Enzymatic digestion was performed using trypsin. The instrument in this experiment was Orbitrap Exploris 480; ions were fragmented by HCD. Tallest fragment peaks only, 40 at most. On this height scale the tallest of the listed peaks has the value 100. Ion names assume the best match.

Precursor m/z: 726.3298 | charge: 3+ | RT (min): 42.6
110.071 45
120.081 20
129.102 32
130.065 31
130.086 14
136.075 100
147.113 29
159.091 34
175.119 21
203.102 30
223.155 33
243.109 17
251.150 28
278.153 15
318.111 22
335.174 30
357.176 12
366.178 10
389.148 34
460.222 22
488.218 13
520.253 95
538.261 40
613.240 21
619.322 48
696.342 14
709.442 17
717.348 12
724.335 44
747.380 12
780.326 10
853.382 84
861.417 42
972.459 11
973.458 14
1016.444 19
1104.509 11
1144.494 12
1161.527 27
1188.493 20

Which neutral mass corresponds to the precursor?
2175.968 Da = 3 × (m/z − 1.00728).

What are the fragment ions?
147.113 y1 +K; 278.153 y2 +M; 335.174 y3 +G; 520.253 y5 +GQ; 619.322 y6 +V; 747.380 y7 +Q; 861.417 y8 +N; 1104.509 y10 +DQ; 1161.527 y11 +G; 251.150 b2 +HI; 366.178 b3 +D; 538.261 b5 +TA; 724.335 b6 +W; 853.382 b7 +E; 1016.444 b8 +Y; 1188.493 b10 +GD; 129.102 y1-H2O; 130.086 y1-NH3; 972.459 y9-NH3; 1144.494 y11-NH3; 223.155 a2; 696.342 a6; 243.109 internal-QN; 110.071 H immonium; 136.075 Y immonium; 159.091 W immonium

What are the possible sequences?
HIDTAWEYGDQNQVGQGMK
Assignment confidence: 99%

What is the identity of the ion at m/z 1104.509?
Ion: y10. m/z: 1104.509. Corresponds to the last 10 residues (DQNQVGQGMK), charge 1+.